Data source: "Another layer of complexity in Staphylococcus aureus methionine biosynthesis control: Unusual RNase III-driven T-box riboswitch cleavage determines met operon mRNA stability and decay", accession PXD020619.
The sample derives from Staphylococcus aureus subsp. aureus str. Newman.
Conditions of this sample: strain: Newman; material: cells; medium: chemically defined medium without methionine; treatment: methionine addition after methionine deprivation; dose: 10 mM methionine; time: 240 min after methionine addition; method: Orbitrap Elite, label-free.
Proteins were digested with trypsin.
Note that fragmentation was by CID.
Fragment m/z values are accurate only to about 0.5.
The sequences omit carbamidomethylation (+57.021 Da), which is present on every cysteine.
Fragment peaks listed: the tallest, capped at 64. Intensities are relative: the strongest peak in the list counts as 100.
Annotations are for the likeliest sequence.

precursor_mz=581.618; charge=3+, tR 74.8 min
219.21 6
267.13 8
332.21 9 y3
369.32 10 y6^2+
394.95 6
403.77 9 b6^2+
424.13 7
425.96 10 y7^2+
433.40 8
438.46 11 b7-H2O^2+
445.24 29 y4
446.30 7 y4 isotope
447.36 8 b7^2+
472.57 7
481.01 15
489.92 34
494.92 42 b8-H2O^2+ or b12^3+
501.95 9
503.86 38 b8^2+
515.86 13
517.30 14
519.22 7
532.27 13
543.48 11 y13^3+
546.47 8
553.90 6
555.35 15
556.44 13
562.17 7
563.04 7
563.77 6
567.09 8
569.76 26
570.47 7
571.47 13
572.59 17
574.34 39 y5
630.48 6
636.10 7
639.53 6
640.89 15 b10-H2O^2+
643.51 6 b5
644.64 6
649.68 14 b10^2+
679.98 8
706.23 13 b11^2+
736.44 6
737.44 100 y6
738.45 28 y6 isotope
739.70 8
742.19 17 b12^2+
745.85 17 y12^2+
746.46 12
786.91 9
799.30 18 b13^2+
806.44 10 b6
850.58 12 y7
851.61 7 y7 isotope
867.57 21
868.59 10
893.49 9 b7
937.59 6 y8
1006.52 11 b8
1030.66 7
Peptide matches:
* DHKFDYSLYELANK (0.99)
Modified residues: none; Elemental formula: C80H115N19O25; Monoisotopic mass: 1741.8312 Da; Cleavages seen: 11 of 13; Precursor neutral mass: 1741.832 Da; Residues whose order the peaks leave open: K3-D5